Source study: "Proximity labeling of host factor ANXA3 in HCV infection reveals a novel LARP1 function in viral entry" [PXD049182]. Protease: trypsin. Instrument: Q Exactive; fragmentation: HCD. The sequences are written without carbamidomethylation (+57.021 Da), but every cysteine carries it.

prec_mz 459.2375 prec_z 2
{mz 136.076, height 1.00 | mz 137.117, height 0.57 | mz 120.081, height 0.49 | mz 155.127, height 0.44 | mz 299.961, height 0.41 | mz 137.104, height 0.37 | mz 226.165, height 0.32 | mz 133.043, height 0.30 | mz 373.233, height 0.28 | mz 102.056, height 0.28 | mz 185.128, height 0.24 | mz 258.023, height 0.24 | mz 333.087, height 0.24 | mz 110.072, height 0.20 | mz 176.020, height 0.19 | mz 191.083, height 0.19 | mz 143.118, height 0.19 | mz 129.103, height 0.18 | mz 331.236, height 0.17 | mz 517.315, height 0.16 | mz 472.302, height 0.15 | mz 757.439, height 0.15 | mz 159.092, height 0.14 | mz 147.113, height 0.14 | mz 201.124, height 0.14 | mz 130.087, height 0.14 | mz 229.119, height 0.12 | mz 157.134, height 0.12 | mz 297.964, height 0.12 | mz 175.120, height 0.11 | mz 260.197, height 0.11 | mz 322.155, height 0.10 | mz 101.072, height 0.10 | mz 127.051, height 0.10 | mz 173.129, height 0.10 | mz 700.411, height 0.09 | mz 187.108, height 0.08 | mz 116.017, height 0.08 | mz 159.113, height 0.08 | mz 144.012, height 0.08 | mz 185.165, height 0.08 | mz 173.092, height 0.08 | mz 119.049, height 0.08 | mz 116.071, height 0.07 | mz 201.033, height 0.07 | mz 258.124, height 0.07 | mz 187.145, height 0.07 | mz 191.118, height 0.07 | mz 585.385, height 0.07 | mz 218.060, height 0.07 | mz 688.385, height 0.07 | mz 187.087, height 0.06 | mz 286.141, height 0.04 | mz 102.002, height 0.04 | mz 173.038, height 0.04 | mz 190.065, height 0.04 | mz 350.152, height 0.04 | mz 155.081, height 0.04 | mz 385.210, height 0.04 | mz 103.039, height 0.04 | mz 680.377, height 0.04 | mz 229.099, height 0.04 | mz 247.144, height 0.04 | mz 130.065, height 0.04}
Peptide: CGDLVFAK(+8)
Estimated probability: 99%
Other candidates: none in contention
PTMs: a heavy SILAC label on K8
Elemental formula: C34[13C]6H64N8[15N]2O12S
Calculated mass: 916.4568 Da
Mass error: +4.0 ppm
Matched intensity: 33%
Bond coverage: 7 of 7
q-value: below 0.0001
Order taken from the database: none
Identified fragments: 155.127 y1; 226.165 y2; 373.233 y3; 472.302 y4; 585.385 y5; 700.411 y6; 757.439 y7; 218.060 b2; 333.087 b3; 137.117 y1-18; 133.043 a1; 190.065 a2; 286.141 internal-GDL; 385.210 internal-GDLV; 120.081 immonium F